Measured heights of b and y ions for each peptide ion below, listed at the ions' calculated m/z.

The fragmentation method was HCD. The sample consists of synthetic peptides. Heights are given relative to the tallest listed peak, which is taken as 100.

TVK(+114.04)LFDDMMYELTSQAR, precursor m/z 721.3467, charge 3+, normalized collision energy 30
175.119 8 y1
201.123 10 b2
246.156 11 y2
374.215 13 y3
443.261 12 b3
461.247 46 y4
467.237 2 b7 2+
484.246 3 y8 2+
532.758 3 b8 2+
556.345 5 b4
562.294 100 y5
598.278 3 b9 2+
675.378 81 y6
679.810 3 b10 2+
703.414 6 b5
744.331 3 b11 2+
804.421 72 y7
818.441 3 b6
851.397 2 b13 2+
933.468 14 b7
967.484 62 y8
981.458 3 y15 2+
1064.508 24 b8
1098.525 12 y9
1195.549 23 b9
1358.612 4 b10
1487.655 5 b11

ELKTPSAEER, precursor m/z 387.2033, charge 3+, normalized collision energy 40
175.119 88 y1
304.162 100 y2
344.667 2 y6 2+
371.229 4 b3
433.204 56 y3
472.277 6 b4
504.241 58 y4
591.273 41 y5
688.326 19 y6
789.374 4 y7

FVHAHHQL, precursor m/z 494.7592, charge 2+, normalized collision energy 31
132.102 2 y1
247.144 7 b2
260.160 14 y2
365.183 14 b6 2+
371.691 100 y6 2+
384.203 28 b3
397.219 31 y3
421.225 15 y7 2+
429.212 38 b7 2+
455.240 14 b4
534.278 22 y4
592.299 15 b5
605.315 25 y5
729.358 23 b6
742.374 37 y6
841.443 4 y7

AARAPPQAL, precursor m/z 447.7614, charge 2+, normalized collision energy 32
132.102 41 y1
143.081 2 b2
185.614 2 b4 2+
203.139 34 y2
234.140 100 b5 2+
282.666 66 b6 2+
299.183 14 b3
346.696 29 b7 2+
370.220 28 b4
382.214 8 b8 2+
428.250 3 y4
467.272 21 b5
525.303 4 y5
564.325 4 b6
692.384 70 b7
752.441 2 y7
763.421 18 b8

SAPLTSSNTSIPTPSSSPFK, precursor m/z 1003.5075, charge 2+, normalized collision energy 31
147.113 8 y1
256.129 9 b3
294.181 11 y2
369.213 5 b4
391.234 15 y3
470.261 7 b5
478.266 6 y4
565.298 4 y5
749.383 46 y7
924.473 11 y18 2+
947.483 100 y9
1060.567 10 y10
1147.599 14 y11
1248.647 7 y12
1362.690 7 y13
1449.722 8 y14
1536.754 14 y15
1637.802 11 y16

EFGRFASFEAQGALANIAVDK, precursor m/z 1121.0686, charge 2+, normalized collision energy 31
147.113 32 y1
262.140 91 y2
277.118 4 b2
361.208 66 y3
432.245 100 y4
490.241 12 b4
545.329 28 y5
571.767 3 b10 2+
635.796 9 b11 2+
637.309 6 b5
659.372 34 y6
664.307 31 b12 2+
699.826 45 b13 2+
708.346 19 b6
730.409 34 y7
756.367 27 b14 2+
791.886 16 b15 2+
795.378 13 b7
843.493 17 y8
848.908 17 b16 2+
905.450 33 b17 2+
940.968 5 b18 2+
942.447 14 b8
954.502 4 y18 2+
971.552 18 y10
983.013 6 y19 2+
990.502 3 b19 2+
1048.016 4 b20 2+
1056.547 9 y20 2+
1071.489 29 b9
1099.611 6 y11
1142.526 26 b10
1170.648 11 y12
1270.585 30 b11
1299.690 4 y13
1327.607 9 b12
1398.644 27 b13
1511.728 21 b14
1533.791 4 y15
1582.765 19 b15
1696.808 9 b16
1809.892 8 b17
1880.929 7 b18
1979.997 4 b19